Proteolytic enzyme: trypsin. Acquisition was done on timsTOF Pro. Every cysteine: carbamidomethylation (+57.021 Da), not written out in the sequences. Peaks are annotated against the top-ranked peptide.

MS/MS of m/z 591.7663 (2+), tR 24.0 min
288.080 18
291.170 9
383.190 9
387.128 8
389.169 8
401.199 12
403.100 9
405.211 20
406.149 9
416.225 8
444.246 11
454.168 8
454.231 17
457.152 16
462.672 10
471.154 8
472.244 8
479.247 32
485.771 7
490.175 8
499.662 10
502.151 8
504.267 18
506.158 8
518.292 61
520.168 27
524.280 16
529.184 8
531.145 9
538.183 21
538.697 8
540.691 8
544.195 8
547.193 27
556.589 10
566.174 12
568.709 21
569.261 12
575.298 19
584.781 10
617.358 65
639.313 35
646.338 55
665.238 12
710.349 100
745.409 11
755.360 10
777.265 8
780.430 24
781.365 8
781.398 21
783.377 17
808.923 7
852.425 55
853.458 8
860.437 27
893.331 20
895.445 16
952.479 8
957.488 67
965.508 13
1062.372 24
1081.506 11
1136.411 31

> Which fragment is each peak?
- 288.080: b3
- 291.170: y3
- 405.211: y4
- 518.292: y5
- 566.174: b5
- 617.358: y6
- 665.238: b6
- 780.430: y7
- 895.445: y8

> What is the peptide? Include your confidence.
#1 DGDDYVLNGSK, probability 0.99

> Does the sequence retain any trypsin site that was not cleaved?
None present.

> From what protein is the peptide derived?
Acyl-CoA dehydrogenase (CCNA_02215, A0A0H3C9U5), residues 149 to 159.

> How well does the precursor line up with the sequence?
Using the theoretical m/z of 591.7673, one obtains an error of -1.7 ppm.

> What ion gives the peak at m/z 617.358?
m/z 617.358 corresponds to y6, i.e. the last 6 residues (VLNGSK), charge 1+.